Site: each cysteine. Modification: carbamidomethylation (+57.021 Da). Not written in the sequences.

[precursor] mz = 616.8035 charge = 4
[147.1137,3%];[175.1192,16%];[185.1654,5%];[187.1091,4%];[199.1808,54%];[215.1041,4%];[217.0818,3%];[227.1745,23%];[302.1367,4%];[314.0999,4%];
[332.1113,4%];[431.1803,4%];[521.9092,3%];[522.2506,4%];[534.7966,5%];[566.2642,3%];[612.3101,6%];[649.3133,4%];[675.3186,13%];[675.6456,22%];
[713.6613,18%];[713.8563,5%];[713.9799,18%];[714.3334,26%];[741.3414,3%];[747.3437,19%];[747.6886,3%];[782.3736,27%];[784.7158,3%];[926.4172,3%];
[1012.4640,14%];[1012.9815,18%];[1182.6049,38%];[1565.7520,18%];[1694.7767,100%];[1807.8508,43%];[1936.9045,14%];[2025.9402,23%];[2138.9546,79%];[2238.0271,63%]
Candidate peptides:
1. IIVDSEIMHEDDRLWPQPDR (99%)
Formula: C107H166N30O35S | Precursor error: -0.1 ppm | Matched intensity: 75% | Backbone bonds with an ion: 11 of 19 | Order taken from the database: H9-E10, D12-W15, P16-D19
Fragment ions:
[147.1137,3%] = ?;[175.1192,16%] = y1;[185.1654,5%] = ?;[187.1091,4%] = int VD-CO;[199.1808,54%] = a2;[215.1041,4%] = int VD;[217.0818,3%] = int SE;[227.1745,23%] = b2;[302.1367,4%] = int VDS;[314.0999,4%] = int DSE-H2O;
[332.1113,4%] = int DSE;[431.1803,4%] = int VDSE;[521.9092,3%] = y12+++;[522.2506,4%] = ?;[534.7966,5%] = ?;[566.2642,3%] = ?;[612.3101,6%] = y5;[649.3133,4%] = y10++;[675.3186,13%] = y16+++;[675.6456,22%] = ?;
[713.6613,18%] = y17+++;[713.8563,5%] = ?;[713.9799,18%] = ?;[714.3334,26%] = ?;[741.3414,3%] = ?;[747.3437,19%] = ?;[747.6886,3%] = ?;[782.3736,27%] = y12++;[784.7158,3%] = ?;[926.4172,3%] = ?;
[1012.4640,14%] = y16++;[1012.9815,18%] = ?;[1182.6049,38%] = y9;[1565.7520,18%] = ?;[1694.7767,100%] = y13;[1807.8508,43%] = y14;[1936.9045,14%] = y15;[2025.9402,23%] = ?;[2138.9546,79%] = y17;[2238.0271,63%] = y18

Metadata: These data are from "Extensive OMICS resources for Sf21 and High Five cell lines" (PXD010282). The study's record names Spodoptera frugiperda and Trichoplusia ni. Sample details: strain: High Five; material: cells; extract: tryptic peptides, high pH reversed-phase prefractionated; method: MaxQuant Andromeda peak list, HCD FTMS. The peptides come from proteins digested with trypsin. Where isotope peaks gave a fragment's charge, it was converted to its singly charged m/z.